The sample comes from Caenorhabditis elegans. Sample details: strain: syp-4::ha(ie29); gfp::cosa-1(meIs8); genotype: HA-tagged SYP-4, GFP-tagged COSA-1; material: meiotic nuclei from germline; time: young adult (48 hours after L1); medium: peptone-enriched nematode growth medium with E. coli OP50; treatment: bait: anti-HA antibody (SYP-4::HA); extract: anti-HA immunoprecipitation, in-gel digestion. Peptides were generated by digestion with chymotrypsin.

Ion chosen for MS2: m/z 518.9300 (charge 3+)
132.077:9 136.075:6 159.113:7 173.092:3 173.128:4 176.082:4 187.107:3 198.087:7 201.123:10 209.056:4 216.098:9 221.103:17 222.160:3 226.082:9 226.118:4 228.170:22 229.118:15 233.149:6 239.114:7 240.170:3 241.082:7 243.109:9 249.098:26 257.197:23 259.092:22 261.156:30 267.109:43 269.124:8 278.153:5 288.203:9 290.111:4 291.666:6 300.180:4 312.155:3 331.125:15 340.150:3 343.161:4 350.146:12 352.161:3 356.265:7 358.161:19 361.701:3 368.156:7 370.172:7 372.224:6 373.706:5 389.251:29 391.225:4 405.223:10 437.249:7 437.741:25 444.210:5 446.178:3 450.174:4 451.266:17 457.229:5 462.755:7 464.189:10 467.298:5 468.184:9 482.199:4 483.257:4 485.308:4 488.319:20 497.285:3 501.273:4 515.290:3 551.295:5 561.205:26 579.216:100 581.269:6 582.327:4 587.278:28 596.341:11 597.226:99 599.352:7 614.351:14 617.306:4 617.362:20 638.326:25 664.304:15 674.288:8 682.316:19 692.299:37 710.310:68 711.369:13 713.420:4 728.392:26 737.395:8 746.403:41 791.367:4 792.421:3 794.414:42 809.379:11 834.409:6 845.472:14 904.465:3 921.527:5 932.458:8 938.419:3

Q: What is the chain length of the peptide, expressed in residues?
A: Residue count: 13.

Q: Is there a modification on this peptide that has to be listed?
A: No, nothing to report.

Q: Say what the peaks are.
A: y2 +KN 261.156, y3 +K 389.251, y4 +V 488.319, y5 +E 617.362, y6 +E 746.403, y6^2 373.706, y7 +V 845.472, b2 +EH 267.109, b3 +T 368.156, b4 +N 482.199, b5 +D 597.226, b6 +L 710.310, b7 +V 809.379, b8 +E 938.419, y3-NH3 372.224, y5-H2O 599.352, y5-H2O^2 300.180, y6-H2O 728.392, b2-H2O 249.098, b3-H2O 350.146, b4-H2O 464.189, b5-H2O 579.216, b5-H2O^2 290.111, b6-H2O 692.299, b7-H2O 791.367, a2 239.114, a6 682.316, int. TN-H2O 198.087, int. DL-CO 201.123, int. TN 216.098, int. VK 228.170, int. DL 229.118, int. EE-H2O 241.082, int. KK 257.197, int. EE 259.092, int. TND 331.125, int. VEE-H2O 340.150, int. NDL 343.161, int. VKK 356.265, int. VEE 358.161, int. TNDL 444.210, int. DLVE 457.229, int. HTND 468.184, int. EVKK 485.308

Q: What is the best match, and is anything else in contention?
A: EHTNDLVEEVKKN (prob. 0.99)